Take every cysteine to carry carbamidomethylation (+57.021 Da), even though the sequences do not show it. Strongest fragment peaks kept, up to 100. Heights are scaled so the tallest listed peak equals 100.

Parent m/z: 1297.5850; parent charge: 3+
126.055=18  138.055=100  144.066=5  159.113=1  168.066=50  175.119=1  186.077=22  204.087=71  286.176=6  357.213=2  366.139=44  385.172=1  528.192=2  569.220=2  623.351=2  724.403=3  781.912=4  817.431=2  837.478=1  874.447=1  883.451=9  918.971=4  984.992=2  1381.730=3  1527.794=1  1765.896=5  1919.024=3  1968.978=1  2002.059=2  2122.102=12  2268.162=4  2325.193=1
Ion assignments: y1 +R at 175.119, y5 at 623.351, y6 +T at 724.403, y7 +L at 837.478, y15++ at 781.912, y16++ +A at 817.431, b3 +SVV at 286.176, b4 +A at 357.213, a2 at 159.113, oxonium HexNAc fragment at 138.055, oxonium HexNAc fragment at 144.066, oxonium HexNAc-2H2O at 168.066, oxonium HexNAc-H2O at 186.077, oxonium HexNAc at 204.087, oxonium HexHexNAc at 366.139, oxonium Hex2HexNAc at 528.192, Y0 at 1919.024, Y1 at 2122.102, Y1+Fuc at 2268.162, Y2 at 2325.193, internal-PATD at 385.172
Best candidate: SVVAPATDGGLN[Glycan:HexNAc5Hex5Fuc1]LTSTFLR (0.90)
Molecular formula: C160H264N28O82 | Precursor error: -0.4 ppm | Matched intensity: 87% | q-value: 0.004 | Taxon: Homo sapiens | Precursor neutral mass: 3889.733 Da | Residues the ladder does not order: S1-V3, P5-N12, S15-L18

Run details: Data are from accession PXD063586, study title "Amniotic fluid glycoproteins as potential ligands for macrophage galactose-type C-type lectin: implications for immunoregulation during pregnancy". Source organism: Homo sapiens. Sample conditions: material: amniotic fluid. Cleaved with trypsin. The spectra were recorded on Orbitrap Exploris 480.